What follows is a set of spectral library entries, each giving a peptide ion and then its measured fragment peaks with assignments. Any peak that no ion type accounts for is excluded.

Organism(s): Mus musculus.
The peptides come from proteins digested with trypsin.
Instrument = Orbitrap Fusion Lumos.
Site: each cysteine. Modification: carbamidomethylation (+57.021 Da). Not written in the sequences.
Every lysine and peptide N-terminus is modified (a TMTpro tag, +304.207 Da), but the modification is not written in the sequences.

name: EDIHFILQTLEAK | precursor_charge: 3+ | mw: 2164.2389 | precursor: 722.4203
Mass;Int.;Annotation
110.071;3142;immonium H
120.080;1123;immonium F
242.149;242;internal LQ
251.150;349;internal IH
305.214;1175;cleaved tag
398.218;349;internal IHF
451.320;2585;y1
522.357;1791;y2
549.284;3203;b2
633.389;329;y3-H2O
634.373;424;a3
651.399;1227;y3
662.368;5859;b3
764.484;867;y4
771.432;1458;a4
799.426;10000;b4
865.531;949;y5
918.500;870;a5
946.495;4570;b5
976.566;226;y6-NH3
993.589;417;y6
1031.584;760;a6
1059.579;1804;b6
1106.673;428;y7
1172.663;640;b7
1383.759;490;b9-H2O
How sure: 99%

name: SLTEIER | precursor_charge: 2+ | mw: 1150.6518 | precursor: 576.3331
Mass;Int.;Annotation
158.092;1692;y1-NH3
175.119;10000;y1
287.135;1105;y2-NH3
304.162;965;y2
305.214;1085;cleaved tag
326.171;775;internal LTE-H2O
344.182;748;internal LTE
392.246;1484;b1
400.219;747;y3-NH3
417.246;2974;y3
505.330;1420;b2
588.367;998;b3-H2O
606.378;1506;b3
647.336;706;y5
707.426;948;a4
735.420;3912;b4
How sure: 99%